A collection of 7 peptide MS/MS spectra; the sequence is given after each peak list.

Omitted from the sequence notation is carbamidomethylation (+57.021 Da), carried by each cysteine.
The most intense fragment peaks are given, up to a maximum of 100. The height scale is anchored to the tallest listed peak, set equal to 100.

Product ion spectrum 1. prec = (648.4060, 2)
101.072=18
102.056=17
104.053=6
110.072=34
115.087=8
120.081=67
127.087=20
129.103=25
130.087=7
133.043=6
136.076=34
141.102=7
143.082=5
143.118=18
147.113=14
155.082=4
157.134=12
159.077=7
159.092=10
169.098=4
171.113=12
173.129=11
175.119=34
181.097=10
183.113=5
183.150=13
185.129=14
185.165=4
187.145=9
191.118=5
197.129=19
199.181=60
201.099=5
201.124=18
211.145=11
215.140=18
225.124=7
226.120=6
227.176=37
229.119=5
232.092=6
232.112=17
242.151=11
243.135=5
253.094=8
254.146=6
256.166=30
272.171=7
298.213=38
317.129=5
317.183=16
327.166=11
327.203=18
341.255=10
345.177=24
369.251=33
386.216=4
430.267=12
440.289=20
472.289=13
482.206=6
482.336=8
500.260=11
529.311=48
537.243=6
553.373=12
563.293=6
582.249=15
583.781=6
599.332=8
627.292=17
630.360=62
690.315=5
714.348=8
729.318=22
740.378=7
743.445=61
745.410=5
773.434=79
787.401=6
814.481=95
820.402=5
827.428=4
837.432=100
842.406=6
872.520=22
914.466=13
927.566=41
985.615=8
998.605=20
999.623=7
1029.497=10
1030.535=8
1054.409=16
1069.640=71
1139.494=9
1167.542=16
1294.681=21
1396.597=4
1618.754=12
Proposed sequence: LIAALALTGPISR
Chance of being right: 0.99
Elemental formula: C59H106N16O16
Explained intensity: 38%
Cleavages seen: 9 of 12
Annotated peaks: 175.119 = y1, 199.181 = a2, 227.176 = b2, 256.166 = internal-IAA, 298.213 = b3, 327.203 = internal-AALA, 341.255 = a4, 369.251 = b4, 472.289 = y4, 482.336 = b5, 529.311 = y5, 553.373 = b6, 630.360 = y6, 743.445 = y7, 814.481 = y8, 927.566 = y9, 998.605 = y10, 1069.640 = y11

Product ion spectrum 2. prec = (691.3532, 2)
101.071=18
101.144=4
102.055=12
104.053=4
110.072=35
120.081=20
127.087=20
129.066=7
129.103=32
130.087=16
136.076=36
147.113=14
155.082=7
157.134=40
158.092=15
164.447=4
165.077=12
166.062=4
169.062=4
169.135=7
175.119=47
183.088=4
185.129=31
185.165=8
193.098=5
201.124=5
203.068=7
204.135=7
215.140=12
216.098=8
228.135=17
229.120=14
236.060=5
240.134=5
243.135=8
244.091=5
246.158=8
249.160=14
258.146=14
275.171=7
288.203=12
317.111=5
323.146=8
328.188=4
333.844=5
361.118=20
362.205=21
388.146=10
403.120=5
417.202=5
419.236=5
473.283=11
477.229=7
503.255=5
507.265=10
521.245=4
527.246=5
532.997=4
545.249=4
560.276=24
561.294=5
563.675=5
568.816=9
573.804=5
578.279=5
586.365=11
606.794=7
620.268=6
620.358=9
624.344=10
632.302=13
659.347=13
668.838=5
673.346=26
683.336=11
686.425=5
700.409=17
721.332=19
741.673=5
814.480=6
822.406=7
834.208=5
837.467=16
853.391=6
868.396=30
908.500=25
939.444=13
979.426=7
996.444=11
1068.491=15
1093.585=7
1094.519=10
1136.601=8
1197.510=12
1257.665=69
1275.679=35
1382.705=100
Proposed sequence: MNDIAHNLAQVR
Chance of being right: 0.99
Elemental formula: C57H96N20O18S
Explained intensity: 19%
Cleavages seen: 8 of 11
Annotated peaks: 101.071 = imm(Q), 104.053 = imm(M), 110.072 = imm(H), 158.092 = y1-NH3, 175.119 = y1, 361.118 = b3, 419.236 = y7++, 473.283 = y4, 545.249 = b5, 568.816 = y10++, 586.365 = y5, 700.409 = y6, 837.467 = y7, 908.500 = y8, 1136.601 = y10

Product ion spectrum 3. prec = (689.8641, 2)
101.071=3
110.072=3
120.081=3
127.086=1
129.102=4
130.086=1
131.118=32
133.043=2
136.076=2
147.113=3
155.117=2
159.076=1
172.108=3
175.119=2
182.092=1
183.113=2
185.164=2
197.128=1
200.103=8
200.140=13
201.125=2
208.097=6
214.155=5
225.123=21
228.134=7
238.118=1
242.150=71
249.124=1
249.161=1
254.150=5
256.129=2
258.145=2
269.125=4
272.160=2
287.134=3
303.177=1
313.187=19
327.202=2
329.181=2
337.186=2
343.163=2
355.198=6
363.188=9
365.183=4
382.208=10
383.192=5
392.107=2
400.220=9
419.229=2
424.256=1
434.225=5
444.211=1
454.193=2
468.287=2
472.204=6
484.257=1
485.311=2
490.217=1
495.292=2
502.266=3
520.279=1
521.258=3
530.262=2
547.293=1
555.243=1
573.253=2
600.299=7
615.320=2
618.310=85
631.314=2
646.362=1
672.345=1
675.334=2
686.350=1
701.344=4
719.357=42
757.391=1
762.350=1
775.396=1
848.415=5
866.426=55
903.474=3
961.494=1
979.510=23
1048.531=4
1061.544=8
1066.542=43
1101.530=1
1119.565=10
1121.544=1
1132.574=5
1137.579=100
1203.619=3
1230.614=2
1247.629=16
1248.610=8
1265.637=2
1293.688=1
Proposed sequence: IQASLFTPSASEK
Chance of being right: 0.99
Elemental formula: C61H99N15O21
Explained intensity: 80%
Cleavages seen: 11 of 12
Annotated peaks: 101.071 = imm(Q), 120.081 = imm(F), 129.102 = y1-H2O, 130.086 = y1-NH3, 147.113 = y1, 159.076 = internal-AS, 172.108 = internal-QA-CO, 183.113 = internal-SL-H2O, 200.103 = internal-QA, 201.125 = internal-SL, 214.155 = a2, 225.123 = b2-NH3, 238.118 = internal-PSA-H2O, 242.150 = b2, 249.124 = internal-FT, 254.150 = internal-ASL-H2O, 256.129 = internal-PSA, 258.145 = y2-H2O, 269.125 = internal-QAS-H2O, 272.160 = internal-ASL, 287.134 = internal-QAS, 313.187 = b3, 343.163 = internal-PSAS, 363.188 = y3, 382.208 = b4-H2O, 383.192 = b4-NH3, 400.220 = b4, 419.229 = internal-ASLF, 434.225 = y4, 472.204 = internal-PSASE, 495.292 = b5-H2O, 521.258 = y5, 600.299 = y6-H2O, 618.310 = y6, 701.344 = y7-H2O, 719.357 = y7, 848.415 = y8-H2O, 866.426 = y8, 961.494 = y9-H2O, 979.510 = y9, 1048.531 = y10-H2O, 1066.542 = y10, 1119.565 = y11-H2O, 1137.579 = y11, 1247.629 = y12-H2O, 1248.610 = y12-NH3, 1265.637 = y12

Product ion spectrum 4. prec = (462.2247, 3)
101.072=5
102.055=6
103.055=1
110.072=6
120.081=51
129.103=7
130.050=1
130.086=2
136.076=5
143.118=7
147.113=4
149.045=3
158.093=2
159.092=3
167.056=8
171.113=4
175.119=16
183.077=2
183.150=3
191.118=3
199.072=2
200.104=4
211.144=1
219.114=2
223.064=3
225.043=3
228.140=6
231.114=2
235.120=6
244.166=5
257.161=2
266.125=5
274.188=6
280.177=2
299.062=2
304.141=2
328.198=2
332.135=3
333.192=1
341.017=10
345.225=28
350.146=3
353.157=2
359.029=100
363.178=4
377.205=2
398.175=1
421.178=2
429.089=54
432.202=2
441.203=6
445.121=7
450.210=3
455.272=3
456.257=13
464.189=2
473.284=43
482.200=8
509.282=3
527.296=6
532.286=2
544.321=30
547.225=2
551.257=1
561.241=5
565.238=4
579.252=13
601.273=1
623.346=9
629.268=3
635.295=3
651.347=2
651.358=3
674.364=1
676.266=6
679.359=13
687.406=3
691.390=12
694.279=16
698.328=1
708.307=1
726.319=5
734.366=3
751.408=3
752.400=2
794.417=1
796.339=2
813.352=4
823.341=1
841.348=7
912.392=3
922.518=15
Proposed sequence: DPHQSEFAQAVR
Chance of being right: 0.99
Elemental formula: C59H89N19O20
Explained intensity: 47%
Cleavages seen: 8 of 11
Annotated peaks: 101.072 = imm(Q), 102.055 = imm(E), 110.072 = imm(H), 120.081 = imm(F), 158.093 = y1-NH3, 175.119 = y1, 257.161 = y2-NH3, 274.188 = y2, 328.198 = y3-NH3, 332.135 = b3-H2O, 345.225 = y3, 350.146 = b3, 353.157 = internal-HQS, 363.178 = internal-PHQ, 421.178 = b7++, 450.210 = internal-PHQS, 455.272 = y4-H2O, 456.257 = y4-NH3, 473.284 = y4, 482.200 = internal-HQSE, 527.296 = y5-NH3, 544.321 = y5, 547.225 = b5-H2O, 565.238 = b5, 579.252 = internal-PHQSE, 674.364 = y6-NH3, 676.266 = b6-H2O, 691.390 = y6, 694.279 = b6, 726.319 = internal-PHQSEF, 813.352 = a7, 823.341 = b7-H2O, 841.348 = b7, 912.392 = b8

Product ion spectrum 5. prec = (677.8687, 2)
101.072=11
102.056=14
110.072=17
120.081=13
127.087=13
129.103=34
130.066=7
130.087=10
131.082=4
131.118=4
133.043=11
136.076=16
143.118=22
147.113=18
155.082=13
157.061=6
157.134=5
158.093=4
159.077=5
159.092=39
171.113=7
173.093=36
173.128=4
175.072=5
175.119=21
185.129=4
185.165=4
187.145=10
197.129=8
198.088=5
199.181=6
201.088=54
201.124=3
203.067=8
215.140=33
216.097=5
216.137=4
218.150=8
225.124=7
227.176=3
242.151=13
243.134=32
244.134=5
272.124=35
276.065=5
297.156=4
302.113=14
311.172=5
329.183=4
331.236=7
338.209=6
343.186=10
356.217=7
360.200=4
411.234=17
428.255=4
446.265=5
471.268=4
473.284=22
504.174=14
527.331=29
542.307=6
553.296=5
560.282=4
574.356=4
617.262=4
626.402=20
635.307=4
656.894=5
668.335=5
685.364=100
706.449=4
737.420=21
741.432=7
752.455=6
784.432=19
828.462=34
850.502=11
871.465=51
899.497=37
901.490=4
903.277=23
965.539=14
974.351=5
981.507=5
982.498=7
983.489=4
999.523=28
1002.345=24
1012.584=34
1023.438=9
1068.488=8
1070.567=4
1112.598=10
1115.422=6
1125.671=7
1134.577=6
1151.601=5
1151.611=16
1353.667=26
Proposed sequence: ELLQSVPDIANR
Chance of being right: 0.99
Elemental formula: C58H99N17O20
Explained intensity: 31%
Cleavages seen: 8 of 11
Annotated peaks: 101.072 = imm(Q), 102.056 = a1, 158.093 = y1-NH3, 175.119 = y1, 215.140 = a2, 225.124 = b2-H2O, 243.134 = b2, 311.172 = internal-LQS-H2O, 329.183 = internal-LQS, 338.209 = b3-H2O, 343.186 = y6++, 356.217 = b3, 360.200 = y3, 473.284 = y4, 553.296 = b5-H2O, 668.335 = y6-NH3, 685.364 = y6, 784.432 = y7, 871.465 = y8, 981.507 = y9-H2O, 982.498 = y9-NH3, 999.523 = y9, 1112.598 = y10

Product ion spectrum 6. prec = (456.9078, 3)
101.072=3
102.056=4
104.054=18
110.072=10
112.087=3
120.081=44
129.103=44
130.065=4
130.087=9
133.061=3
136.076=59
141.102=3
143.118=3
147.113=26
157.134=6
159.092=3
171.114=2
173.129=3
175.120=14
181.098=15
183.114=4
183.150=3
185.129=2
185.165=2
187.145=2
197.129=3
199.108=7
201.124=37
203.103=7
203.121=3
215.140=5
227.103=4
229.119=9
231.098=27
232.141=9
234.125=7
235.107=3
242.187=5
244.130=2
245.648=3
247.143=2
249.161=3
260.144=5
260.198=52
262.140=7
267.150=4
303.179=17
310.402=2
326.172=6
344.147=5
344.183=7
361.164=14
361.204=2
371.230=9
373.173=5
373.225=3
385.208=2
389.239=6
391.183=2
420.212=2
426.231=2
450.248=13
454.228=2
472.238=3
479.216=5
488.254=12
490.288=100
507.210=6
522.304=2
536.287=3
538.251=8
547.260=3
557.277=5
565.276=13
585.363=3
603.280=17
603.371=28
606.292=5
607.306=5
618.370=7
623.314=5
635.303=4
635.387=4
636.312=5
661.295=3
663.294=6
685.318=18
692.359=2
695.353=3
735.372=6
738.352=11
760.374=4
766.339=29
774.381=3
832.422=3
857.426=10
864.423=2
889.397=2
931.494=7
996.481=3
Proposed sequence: MKLDDYITELK
Chance of being right: 0.99
Elemental formula: C61H101N13O20S
Explained intensity: 59%
Cleavages seen: 9 of 10
Annotated peaks: 102.056 = imm(E), 104.054 = imm(M), 129.103 = y1-H2O, 130.087 = y1-NH3, 136.076 = imm(Y), 147.113 = y1, 187.145 = internal-IT-CO, 197.129 = internal-IT-H2O, 201.124 = internal-LD-CO, 203.103 = internal-TE-CO, 215.140 = internal-IT, 229.119 = internal-LD, 231.098 = internal-TE, 242.187 = y2-H2O, 245.648 = y4++, 260.144 = b2, 260.198 = y2, 326.172 = internal-ITE-H2O, 344.147 = internal-LDD, 344.183 = internal-ITE, 371.230 = y3-H2O, 373.225 = b3, 389.239 = y3, 472.238 = internal-KLDD, 488.254 = b4, 490.288 = y4, 507.210 = internal-LDDY, 585.363 = y5-H2O, 603.280 = b5, 603.371 = y5, 738.352 = a6, 766.339 = b6, 864.423 = y7-NH3, 996.481 = y8

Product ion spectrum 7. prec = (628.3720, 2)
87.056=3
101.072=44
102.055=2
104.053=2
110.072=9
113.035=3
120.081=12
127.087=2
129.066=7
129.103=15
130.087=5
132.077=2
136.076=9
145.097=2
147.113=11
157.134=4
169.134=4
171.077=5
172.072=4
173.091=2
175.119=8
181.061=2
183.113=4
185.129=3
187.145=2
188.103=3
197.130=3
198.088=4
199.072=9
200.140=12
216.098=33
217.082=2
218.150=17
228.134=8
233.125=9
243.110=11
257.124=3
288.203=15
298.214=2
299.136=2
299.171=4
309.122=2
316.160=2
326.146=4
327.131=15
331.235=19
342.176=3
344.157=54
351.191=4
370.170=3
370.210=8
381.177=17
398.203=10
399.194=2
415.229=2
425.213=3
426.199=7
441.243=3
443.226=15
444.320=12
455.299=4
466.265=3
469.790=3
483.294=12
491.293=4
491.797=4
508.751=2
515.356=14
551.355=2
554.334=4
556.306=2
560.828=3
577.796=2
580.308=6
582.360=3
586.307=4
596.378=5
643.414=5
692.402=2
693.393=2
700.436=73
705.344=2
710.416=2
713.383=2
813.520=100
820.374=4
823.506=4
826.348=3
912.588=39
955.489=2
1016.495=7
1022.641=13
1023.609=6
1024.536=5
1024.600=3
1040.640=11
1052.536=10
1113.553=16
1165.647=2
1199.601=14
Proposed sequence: TNQVLGQALLAK
Chance of being right: 0.99
Elemental formula: C55H98N16O17
Explained intensity: 65%
Cleavages seen: 10 of 11
Annotated peaks: 87.056 = imm(N), 101.072 = imm(Q), 129.103 = y1-H2O, 130.087 = y1-NH3, 147.113 = y1, 157.134 = internal-AL-CO, 185.129 = internal-AL, 188.103 = a2, 198.088 = b2-H2O, 199.072 = b2-NH3, 200.140 = y2-H2O, 216.098 = b2, 218.150 = y2, 228.134 = internal-QV, 243.110 = internal-NQ, 257.124 = internal-GQA, 298.214 = internal-ALL, 299.171 = internal-LGQ, 316.160 = a3, 326.146 = b3-H2O, 327.131 = b3-NH3, 331.235 = y3, 342.176 = internal-NQV, 344.157 = b3, 370.210 = internal-LGQA, 415.229 = a4, 425.213 = b4-H2O, 426.199 = b4-NH3, 443.226 = b4, 444.320 = y4, 515.356 = y5, 556.306 = b5, 643.414 = y6, 700.436 = y7, 813.520 = y8, 912.588 = y9, 1040.640 = y10

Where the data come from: Organism(s): Enterobacter cloacae. Cells treated overnight with probe plus NV716 were bead-lysed, clicked to desthiobiotin-PEG3-azide and enriched on streptavidin. Proteins ran briefly into a NuPAGE gel and were trypsin digested. LC-MS/MS ran on a Q Exactive Plus with HCD, label-free quantification. Proteins were subjected to digestion with trypsin. The instrument used was Q Exactive Plus. Fragment peaks have been charge-reduced to 1+ wherever their charge could be determined.